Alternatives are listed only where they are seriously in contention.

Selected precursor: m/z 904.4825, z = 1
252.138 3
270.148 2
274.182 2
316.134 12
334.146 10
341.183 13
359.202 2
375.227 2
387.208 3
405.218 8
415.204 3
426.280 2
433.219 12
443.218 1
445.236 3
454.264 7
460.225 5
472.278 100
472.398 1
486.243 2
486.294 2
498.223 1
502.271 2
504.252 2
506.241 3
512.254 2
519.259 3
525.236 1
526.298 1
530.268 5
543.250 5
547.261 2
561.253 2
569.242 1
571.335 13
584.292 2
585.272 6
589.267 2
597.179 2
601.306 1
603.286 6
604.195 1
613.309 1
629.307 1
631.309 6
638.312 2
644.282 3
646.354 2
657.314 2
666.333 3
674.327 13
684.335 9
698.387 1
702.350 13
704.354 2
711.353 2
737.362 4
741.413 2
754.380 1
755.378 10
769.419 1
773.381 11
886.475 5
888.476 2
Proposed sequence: TTMVPTAAL
Estimated confidence: 0.99
Other candidates: none
Modified residues: none
Formula: C39H69N9O13S
Theoretical neutral mass: 903.4736 Da
Share of listed intensity explained: 67%
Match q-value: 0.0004
Organism: Homo sapiens
Neutral mass: 903.475 Da
Ion assignments:
internal PTA-18: 252.14
internal PTA: 270.15
y3: 274.18
b3: 334.15
internal PTAA: 341.18
y4: 375.23
a4: 405.22
b4-18: 415.20
b4: 433.22
y5-18: 454.26
y5: 472.28
a5: 502.27
b5-18: 512.25
b5: 530.27
y6: 571.34
b6-18: 613.31
b6: 631.31
b7-18: 684.34
b7: 702.35
b8-18: 755.38
b8: 773.38
precursor-18: 886.48

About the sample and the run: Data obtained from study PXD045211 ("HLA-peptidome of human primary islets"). Derived from Homo sapiens. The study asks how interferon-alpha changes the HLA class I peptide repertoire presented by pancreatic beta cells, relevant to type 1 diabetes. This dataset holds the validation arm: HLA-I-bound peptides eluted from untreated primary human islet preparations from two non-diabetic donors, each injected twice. Sample conditions: material: pancreatic islets; clinical group: non-diabetic donor; treatment: none (untreated); extract: HLA class I-bound peptides (W6/32 immunoprecipitation). No protease step here; the peptides were measured undigested. MS instrument: timsTOF SCP.